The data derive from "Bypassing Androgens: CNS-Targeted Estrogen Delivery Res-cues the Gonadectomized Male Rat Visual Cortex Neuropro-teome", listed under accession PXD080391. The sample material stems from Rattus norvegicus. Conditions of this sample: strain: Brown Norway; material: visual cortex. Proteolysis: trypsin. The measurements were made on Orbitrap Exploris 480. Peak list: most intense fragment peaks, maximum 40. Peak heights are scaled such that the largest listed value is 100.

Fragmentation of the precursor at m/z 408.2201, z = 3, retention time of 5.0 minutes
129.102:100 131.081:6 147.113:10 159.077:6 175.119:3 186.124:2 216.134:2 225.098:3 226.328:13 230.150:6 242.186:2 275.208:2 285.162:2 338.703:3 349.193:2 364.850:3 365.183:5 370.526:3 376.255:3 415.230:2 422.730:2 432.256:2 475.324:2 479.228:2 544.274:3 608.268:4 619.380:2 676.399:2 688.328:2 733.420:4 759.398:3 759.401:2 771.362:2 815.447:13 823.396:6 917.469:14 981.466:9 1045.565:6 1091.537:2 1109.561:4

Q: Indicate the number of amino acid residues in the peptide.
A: 11 residues long.

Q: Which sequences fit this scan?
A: LKGTSKENAM(ox)K, probability 0.99

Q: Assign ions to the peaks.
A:
y1-H2O 129.102
y1 147.113
y2-CH4SO 230.150
b2 242.186
y3 365.183
y10 3+ 370.526
y4-CH4SO 415.230
y4 479.228
y5-CH4SO 544.274
y5 608.268
y7-CH4SO 759.398
y7 823.396
y9-CH4SO 917.469
y9 981.466
y10-CH4SO 1045.565
y10 1109.561